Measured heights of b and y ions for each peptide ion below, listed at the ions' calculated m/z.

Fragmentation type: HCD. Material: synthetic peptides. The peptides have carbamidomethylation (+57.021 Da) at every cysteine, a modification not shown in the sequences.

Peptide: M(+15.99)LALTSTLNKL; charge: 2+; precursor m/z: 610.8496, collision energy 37
productMz: 132.102; i: 2; id: y1
productMz: 260.197; i: 24; id: y2
productMz: 261.127; i: 100; id: b2
productMz: 332.164; i: 88; id: b3
productMz: 374.240; i: 27; id: y3
productMz: 445.248; i: 6; id: b4
productMz: 487.324; i: 10; id: y4
productMz: 546.296; i: 3; id: b5
productMz: 588.372; i: 9; id: y5
productMz: 675.404; i: 16; id: y6
productMz: 776.451; i: 28; id: y7
productMz: 889.535; i: 22; id: y8
productMz: 960.572; i: 29; id: y9
productMz: 1073.656; i: 3; id: y10

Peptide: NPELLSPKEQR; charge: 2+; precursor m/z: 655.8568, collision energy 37
productMz: 175.119; i: 15; id: y1
productMz: 212.103; i: 59; id: b2
productMz: 303.178; i: 42; id: y2
productMz: 329.188; i: 5; id: y5^2
productMz: 341.146; i: 57; id: b3
productMz: 372.704; i: 7; id: y6^2
productMz: 429.246; i: 2; id: y7^2
productMz: 432.220; i: 7; id: y3
productMz: 454.230; i: 21; id: b4
productMz: 485.788; i: 7; id: y8^2
productMz: 560.315; i: 4; id: y4
productMz: 567.314; i: 4; id: b5
productMz: 598.835; i: 20; id: y10^2
productMz: 657.368; i: 76; id: y5
productMz: 744.400; i: 100; id: y6
productMz: 857.484; i: 89; id: y7
productMz: 970.568; i: 53; id: y8
productMz: 1099.611; i: 22; id: y9
productMz: 1196.663; i: 1; id: y10

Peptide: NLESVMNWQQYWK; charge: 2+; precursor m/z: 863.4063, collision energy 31
productMz: 147.113; i: 21; id: y1
productMz: 228.134; i: 100; id: b2
productMz: 333.192; i: 41; id: y2
productMz: 357.177; i: 53; id: b3
productMz: 444.209; i: 16; id: b4
productMz: 496.255; i: 31; id: y3
productMz: 543.277; i: 4; id: b5
productMz: 624.314; i: 28; id: y4
productMz: 674.318; i: 3; id: b6
productMz: 752.373; i: 23; id: y5
productMz: 788.361; i: 3; id: b7
productMz: 938.452; i: 25; id: y6
productMz: 974.440; i: 4; id: b8
productMz: 1052.495; i: 39; id: y7
productMz: 1183.535; i: 50; id: y8
productMz: 1282.604; i: 13; id: y9
productMz: 1369.636; i: 31; id: y10
productMz: 1498.678; i: 18; id: y11

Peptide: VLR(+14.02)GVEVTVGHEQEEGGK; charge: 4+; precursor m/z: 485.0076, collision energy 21
productMz: 261.156; i: 1; id: y3
productMz: 270.187; i: 4; id: b5^2
productMz: 334.708; i: 18; id: b6^2
productMz: 357.168; i: 1; id: y10^3
productMz: 384.242; i: 10; id: b7^2
productMz: 390.851; i: 14; id: y11^3
productMz: 423.874; i: 10; id: y12^3
productMz: 434.766; i: 5; id: b8^2
productMz: 440.298; i: 1; id: b4
productMz: 457.204; i: 3; id: y8^2
productMz: 485.715; i: 30; id: y9^2
productMz: 535.249; i: 32; id: y10^2
productMz: 539.366; i: 8; id: b5
productMz: 575.624; i: 10; id: y16^3
productMz: 585.773; i: 100; id: y11^2
productMz: 613.318; i: 16; id: y17^3
productMz: 635.307; i: 37; id: y12^2
productMz: 668.409; i: 37; id: b6
productMz: 699.828; i: 16; id: y13^2
productMz: 767.477; i: 9; id: b7
productMz: 776.342; i: 1; id: y7
productMz: 868.525; i: 1; id: b8
productMz: 970.422; i: 1; id: y9

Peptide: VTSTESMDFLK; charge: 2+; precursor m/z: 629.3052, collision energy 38
productMz: 147.113; i: 69; id: y1
productMz: 201.123; i: 80; id: b2
productMz: 260.197; i: 59; id: y2
productMz: 407.265; i: 82; id: y3
productMz: 522.292; i: 65; id: y4
productMz: 653.333; i: 36; id: y5
productMz: 740.365; i: 100; id: y6
productMz: 869.407; i: 53; id: y7
productMz: 970.455; i: 37; id: y8
productMz: 1057.487; i: 63; id: y9
productMz: 1158.535; i: 21; id: y10